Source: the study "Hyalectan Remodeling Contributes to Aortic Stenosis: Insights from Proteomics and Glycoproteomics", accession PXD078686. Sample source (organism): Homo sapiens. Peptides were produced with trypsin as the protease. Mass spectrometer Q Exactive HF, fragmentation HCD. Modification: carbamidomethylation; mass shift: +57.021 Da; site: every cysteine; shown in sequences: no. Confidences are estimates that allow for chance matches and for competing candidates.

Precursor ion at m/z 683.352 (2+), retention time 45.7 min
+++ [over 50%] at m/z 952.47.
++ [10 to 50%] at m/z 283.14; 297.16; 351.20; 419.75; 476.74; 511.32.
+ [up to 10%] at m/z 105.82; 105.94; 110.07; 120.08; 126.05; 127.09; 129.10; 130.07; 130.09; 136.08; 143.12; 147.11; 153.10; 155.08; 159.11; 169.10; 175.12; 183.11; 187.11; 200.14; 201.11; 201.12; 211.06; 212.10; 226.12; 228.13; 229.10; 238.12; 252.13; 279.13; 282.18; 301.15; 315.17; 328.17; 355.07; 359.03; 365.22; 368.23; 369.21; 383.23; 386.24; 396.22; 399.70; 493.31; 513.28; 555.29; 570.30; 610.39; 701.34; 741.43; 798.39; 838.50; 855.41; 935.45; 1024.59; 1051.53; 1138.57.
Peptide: GGISVPGPMGPSGPR - high
Modified residues: none
Monoisotopic mass: 1364.6871 Da
Matched intensity: 63%
Bond coverage: 9 of 14
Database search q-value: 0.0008
Cleavage: one end was not made by the enzyme
Assigned peaks: int. PG-CO (127.09); int. PG (155.08); int. SV-CO (159.11); int. SV-H2O (169.10); y1 (175.12); int. IS-H2O (183.11); int. SV (187.11); a3 (200.14); int. PM-CO (201.11); int. IS (201.12); b3 (228.13); int. PM (229.10); int. PGP (252.13); b4-H2O (297.16); b4 (315.17); int. VPGP (351.20); b5-H2O (396.22); y8^2 (399.70); y10^2 (476.74); y5 (513.28); y6 (570.30); y7 (701.34); y8 (798.39); y9 (855.41); y10-NH3 (935.45); y10 (952.47); y11 (1051.53); y12 (1138.57)